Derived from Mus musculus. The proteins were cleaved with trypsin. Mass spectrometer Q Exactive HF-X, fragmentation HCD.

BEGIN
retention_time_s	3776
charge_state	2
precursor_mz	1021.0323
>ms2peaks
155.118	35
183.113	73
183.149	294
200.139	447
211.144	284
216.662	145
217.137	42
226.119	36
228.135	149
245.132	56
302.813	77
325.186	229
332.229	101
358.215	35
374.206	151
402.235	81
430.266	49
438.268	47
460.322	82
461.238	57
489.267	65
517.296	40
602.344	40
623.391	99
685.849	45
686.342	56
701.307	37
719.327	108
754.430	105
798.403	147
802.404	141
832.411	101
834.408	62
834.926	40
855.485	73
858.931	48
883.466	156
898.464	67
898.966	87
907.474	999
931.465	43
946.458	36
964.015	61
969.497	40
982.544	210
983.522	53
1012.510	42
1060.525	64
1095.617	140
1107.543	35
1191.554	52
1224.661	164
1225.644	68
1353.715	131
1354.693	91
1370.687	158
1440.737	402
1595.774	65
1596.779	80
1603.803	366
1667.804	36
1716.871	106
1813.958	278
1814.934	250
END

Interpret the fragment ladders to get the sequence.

At charge 2+, a precursor m/z of 1021.0323 gives a neutral mass of 2040.050 Da.

Starting from water plus a proton (19.018), the y series reads from the C-terminus:
y ion 332.229: +313.211 = a gap, left open
y ion 460.322: +128.093 = K
y ion 623.391: +163.069 = Y
y ion 754.430: +131.039 = M
y ion 883.466: +129.036 = E
y ion 982.544: +99.078 = V
y ion 1095.617: +113.073 = L/I
y ion 1224.661: +129.044 = E
y ion 1353.715: +129.054 = E
y ion 1440.737: +87.022 = S
y ion 1603.803: +163.066 = Y
y ion 1716.871: +113.068 = L/I
Last y -> MH+ (whole peptide): 324.19 = a gap, left open

With a proton (1.007) as the starting point, the b ladder from the N-terminus reads:
b2 228.135: +227.128 = possibly A + R, or L/I + N, or Q + V
b3 325.186: +97.051 = P
b4 438.268: +113.082 = L/I
b ion 946.458: +508.190 = a gap, left open

Together the steps give [gap 227.128]PLYSEELVEMYK[gap 313.211], with each open stretch written as its mass. Any L could be I.

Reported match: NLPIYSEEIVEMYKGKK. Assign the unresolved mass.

227.128 Da is NL, whose residues add up to 227.127.
313.211 Da is GKK, whose residues add up to 313.211.
Total: 2040.060 Da calculated, 2040.050 Da from the precursor.

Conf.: 90%
Identified fragments:
| m/z | ion |
|---|---|
| 332.23 | y(3) |
| 460.32 | y(4) |
| 623.39 | y(5) |
| 754.43 | y(6) |
| 883.47 | y(7) |
| 982.54 | y(8) |
| 1095.62 | y(9) |
| 1224.66 | y(10) |
| 1353.72 | y(11) |
| 1440.74 | y(12) |
| 1603.80 | y(13) |
| 802.40 | y(13)(2+) |
| 1716.87 | y(14) |
| 858.93 | y(14)(2+) |
| 1813.96 | y(15) |
| 907.47 | y(15)(2+) |
| 964.02 | y(16)(2+) |
| 228.14 | b(2) |
| 325.19 | b(3) |
| 438.27 | b(4) |
| 946.46 | b(8) |
| 898.46 | y(15)-18(2+) |
| 898.97 | y(15)-17(2+) |
| 200.14 | a(2) |
| 1012.51 | precursor-17(2+) |
| 183.15 | internal LP-28 |
| 211.14 | internal LP |
| 374.21 | internal PIY |
| 461.24 | internal PIYS |
| 719.33 | internal PIYSEE |